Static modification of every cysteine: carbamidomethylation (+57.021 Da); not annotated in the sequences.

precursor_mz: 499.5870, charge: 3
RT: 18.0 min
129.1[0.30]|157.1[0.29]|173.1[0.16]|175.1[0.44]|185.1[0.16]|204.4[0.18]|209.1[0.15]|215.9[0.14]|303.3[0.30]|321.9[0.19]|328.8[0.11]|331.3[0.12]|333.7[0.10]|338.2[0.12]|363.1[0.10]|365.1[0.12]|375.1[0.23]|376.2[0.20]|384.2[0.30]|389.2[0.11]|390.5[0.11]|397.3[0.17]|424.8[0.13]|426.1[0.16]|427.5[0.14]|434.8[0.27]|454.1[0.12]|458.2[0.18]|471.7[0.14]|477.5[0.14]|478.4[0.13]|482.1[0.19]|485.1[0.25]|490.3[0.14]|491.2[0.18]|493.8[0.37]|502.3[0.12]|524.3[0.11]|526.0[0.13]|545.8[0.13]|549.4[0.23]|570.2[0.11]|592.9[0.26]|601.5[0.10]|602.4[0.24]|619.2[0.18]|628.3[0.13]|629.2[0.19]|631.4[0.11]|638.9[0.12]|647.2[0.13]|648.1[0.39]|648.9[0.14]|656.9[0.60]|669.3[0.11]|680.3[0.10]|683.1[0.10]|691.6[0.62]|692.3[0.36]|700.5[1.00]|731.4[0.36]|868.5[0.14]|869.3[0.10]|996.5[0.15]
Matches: {"PSGASTGAHEAVEKR": "confident, 99%"}
Chemical formula: C61H101N21O23
Monoisotopic mass: 1495.7379 Da
Precursor error: +0.8 ppm
Matched intensity: 41%
From protein: Enolase (eno, A0A147HUF2)
Location: 38-52
Fragment annotation:
* 157.1 = a2 or y1-H2O
* 175.1 = y1
* 185.1 = b2
* 303.3 = y2
* 384.2 = b9++
* 434.8 = y7++
* 493.8 = p-H2O+++
* 524.3 = b12-H2O++
* 549.4 = y10++
* 592.9 = y11++
* 602.4 = y5
* 628.3 = y12++
* 656.9 = y13++
* 700.5 = y14++
* 731.4 = y6
* 868.5 = y7
* 996.5 = y9

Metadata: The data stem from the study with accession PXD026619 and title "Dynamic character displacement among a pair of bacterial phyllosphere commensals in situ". Species listed for the study: Rhizobium sp. Leaf68 and Sphingomonas sp. Leaf257. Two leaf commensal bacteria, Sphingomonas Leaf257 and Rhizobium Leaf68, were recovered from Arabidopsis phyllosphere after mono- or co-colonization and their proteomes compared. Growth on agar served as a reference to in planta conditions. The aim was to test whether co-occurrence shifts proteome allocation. Digestion was done with trypsin. MS2 spectra: HCD, acquired on Orbitrap Fusion. MS2 resolution: low (0.5 m/z tolerance).